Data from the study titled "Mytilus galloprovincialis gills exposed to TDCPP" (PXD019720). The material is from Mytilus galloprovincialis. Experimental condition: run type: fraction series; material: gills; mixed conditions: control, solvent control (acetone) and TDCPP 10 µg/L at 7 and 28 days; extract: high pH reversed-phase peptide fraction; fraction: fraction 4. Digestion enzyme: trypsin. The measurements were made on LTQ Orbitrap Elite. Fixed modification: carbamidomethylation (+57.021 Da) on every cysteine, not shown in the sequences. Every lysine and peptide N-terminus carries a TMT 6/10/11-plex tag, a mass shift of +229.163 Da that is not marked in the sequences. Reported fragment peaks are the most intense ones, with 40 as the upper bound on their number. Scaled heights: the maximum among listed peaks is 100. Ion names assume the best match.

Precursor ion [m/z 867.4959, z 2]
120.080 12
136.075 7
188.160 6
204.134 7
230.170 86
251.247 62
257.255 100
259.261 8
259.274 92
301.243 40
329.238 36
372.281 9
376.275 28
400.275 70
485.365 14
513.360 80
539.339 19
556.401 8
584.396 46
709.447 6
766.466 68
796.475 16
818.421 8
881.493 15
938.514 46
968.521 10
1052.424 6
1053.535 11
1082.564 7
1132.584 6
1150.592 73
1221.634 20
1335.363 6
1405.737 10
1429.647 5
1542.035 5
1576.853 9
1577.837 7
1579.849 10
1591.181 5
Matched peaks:
- 376.275: y1
- 539.339: y2
- 709.447: y4
- 766.466: y5
- 881.493: y6
- 938.514: y7
- 1053.535: y8
- 1150.592: y9
- 1221.634: y10
- 329.238: b1
- 400.275: b2
- 513.360: b3
- 584.396: b4
- 796.475: b6
- 968.521: b8
- 1082.564: b10
- 1132.584: y9-H2O
- 301.243: a1
- 372.281: a2
- 485.365: a3
- 556.401: a4
- 136.075: Y immonium
- 230.170: intact tag
Best match: VALAPDGN(deam)GGLYK
Confidence: near certain
Other contenders: none in contention
PTMs: deamidation on N8
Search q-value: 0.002
Observed mass: 1732.977 Da
Residues whose order the peaks leave open: none